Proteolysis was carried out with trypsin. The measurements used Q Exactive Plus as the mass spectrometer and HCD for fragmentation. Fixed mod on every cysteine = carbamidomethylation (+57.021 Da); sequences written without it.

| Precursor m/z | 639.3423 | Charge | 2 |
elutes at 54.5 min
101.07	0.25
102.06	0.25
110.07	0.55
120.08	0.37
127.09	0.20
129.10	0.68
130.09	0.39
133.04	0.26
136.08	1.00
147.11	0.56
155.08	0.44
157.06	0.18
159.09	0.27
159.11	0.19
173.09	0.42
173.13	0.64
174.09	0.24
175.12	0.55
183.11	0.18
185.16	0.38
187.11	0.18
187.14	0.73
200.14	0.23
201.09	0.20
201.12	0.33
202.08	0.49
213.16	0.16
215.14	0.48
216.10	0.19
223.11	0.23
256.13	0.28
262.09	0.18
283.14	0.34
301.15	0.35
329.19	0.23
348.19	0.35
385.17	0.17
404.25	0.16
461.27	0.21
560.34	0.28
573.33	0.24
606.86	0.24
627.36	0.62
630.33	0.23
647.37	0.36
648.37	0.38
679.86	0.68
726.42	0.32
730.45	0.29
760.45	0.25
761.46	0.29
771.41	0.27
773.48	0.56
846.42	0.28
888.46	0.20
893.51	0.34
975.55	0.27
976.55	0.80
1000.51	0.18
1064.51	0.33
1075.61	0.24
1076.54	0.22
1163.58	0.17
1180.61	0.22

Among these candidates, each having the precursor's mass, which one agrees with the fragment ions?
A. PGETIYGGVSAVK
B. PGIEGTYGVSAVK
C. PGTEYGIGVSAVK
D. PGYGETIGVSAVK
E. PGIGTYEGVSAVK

Pick C, PGTEYGIGVSAVK.

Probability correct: 0.99
Peaks accounted for: y1 at 147.11; y4 at 404.25; y6 at 560.34; y8 at 730.45; y9 at 893.51; y12 at 1180.61; b2 at 155.08; b3 at 256.13; b4 at 385.17; y1-18 at 129.10; y1-17 at 130.09; y12-17 at 1163.58; a2 at 127.09; parent-18(2+) at 630.33; Imm-E at 102.06; Imm-Y at 136.08